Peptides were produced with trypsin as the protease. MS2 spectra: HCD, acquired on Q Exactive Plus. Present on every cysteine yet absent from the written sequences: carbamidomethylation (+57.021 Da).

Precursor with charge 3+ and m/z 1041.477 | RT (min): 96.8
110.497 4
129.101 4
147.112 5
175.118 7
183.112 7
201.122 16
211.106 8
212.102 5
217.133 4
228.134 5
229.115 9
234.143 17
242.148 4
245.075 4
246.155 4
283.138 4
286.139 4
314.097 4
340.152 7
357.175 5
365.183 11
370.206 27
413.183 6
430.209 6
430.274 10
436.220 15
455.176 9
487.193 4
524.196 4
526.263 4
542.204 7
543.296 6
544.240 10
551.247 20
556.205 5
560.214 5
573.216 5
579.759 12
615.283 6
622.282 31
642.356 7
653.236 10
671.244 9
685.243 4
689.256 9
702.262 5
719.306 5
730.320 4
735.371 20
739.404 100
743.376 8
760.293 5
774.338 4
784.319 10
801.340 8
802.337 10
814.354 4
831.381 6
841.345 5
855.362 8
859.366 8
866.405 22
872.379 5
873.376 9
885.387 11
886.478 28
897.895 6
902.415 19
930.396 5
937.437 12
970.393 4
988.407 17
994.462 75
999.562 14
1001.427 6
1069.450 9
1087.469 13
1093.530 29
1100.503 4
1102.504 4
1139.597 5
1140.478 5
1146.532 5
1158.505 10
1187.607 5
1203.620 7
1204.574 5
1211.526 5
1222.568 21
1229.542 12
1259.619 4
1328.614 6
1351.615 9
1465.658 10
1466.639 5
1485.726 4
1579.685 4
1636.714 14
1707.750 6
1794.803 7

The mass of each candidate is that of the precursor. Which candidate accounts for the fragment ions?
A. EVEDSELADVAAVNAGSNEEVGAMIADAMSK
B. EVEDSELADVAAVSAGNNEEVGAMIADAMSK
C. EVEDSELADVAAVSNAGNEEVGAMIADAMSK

Answer: B

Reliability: very strong, 99%
What each peak is: [(147.112, "y_1"), (234.143, "y_2"), (365.183, "y_3"), (436.220, "y_4"), (551.247, "y_5"), (622.282, "y_6"), (735.371, "y_7"), (866.405, "y_8"), (937.437, "y_9"), (994.462, "y_10"), (1093.530, "y_11"), (1222.568, "y_12"), (1351.615, "y_13"), (1465.658, "y_14"), (1579.685, "y_15"), (1636.714, "y_16"), (1707.750, "y_17"), (1794.803, "y_18"), (897.895, "y_18++"), (229.115, "b_2"), (560.214, "b_5"), (689.256, "b_6"), (802.337, "b_7"), (873.376, "b_8"), (988.407, "b_9"), (1087.469, "b_10"), (1158.505, "b_11"), (1229.542, "b_12"), (1328.614, "b_13"), (129.101, "y_1-H2O"), (1204.574, "y_12-H2O"), (211.106, "b_2-H2O"), (340.152, "b_3-H2O"), (455.176, "b_4-H2O"), (542.204, "b_5-H2O"), (671.244, "b_6-H2O"), (855.362, "b_8-H2O"), (970.393, "b_9-H2O"), (1069.450, "b_10-H2O"), (1211.526, "b_12-H2O"), (201.122, "a_2"), (228.134, "VGA internal"), (242.148, "VAA internal"), (245.075, "ED internal"), (286.139, "ADV internal"), (357.175, "ADVA internal")]